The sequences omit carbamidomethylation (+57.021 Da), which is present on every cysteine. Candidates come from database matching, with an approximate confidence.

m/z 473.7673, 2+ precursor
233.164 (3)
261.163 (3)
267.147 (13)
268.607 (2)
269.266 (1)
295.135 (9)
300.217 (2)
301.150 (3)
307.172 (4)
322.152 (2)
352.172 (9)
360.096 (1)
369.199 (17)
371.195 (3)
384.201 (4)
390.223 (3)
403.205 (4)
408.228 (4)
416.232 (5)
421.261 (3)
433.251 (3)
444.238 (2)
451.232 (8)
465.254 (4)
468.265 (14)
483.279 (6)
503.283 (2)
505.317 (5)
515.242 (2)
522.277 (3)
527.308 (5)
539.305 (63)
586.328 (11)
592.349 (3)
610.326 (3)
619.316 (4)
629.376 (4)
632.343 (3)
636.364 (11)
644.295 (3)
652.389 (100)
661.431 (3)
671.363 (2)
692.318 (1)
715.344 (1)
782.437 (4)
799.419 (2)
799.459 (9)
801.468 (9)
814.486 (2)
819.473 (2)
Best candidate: FFLAVHGR (0.99)
Calculated monoisotopic mass: 945.5185 Da; Share of listed intensity explained: 61%; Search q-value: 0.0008; Observed mass: 945.520 Da; Residues the ladder does not order: H6-R8
Fragment assignments:
ion	m/z
a2	267.15
y3-NH3	352.17
y3	369.20
b3	408.23
prec-NH3++	465.25
y4	468.27
y5-NH3	522.28
y5	539.31
y6	652.39
y7-NH3	782.44
y7	799.46

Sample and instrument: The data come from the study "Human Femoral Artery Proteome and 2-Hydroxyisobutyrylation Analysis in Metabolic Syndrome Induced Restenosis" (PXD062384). Sample source (organism): Homo sapiens. Enzyme: trypsin. Instrument: timsTOF Pro. Processing: isotope clusters collapsed and converted to charge 1; other peaks left as measured.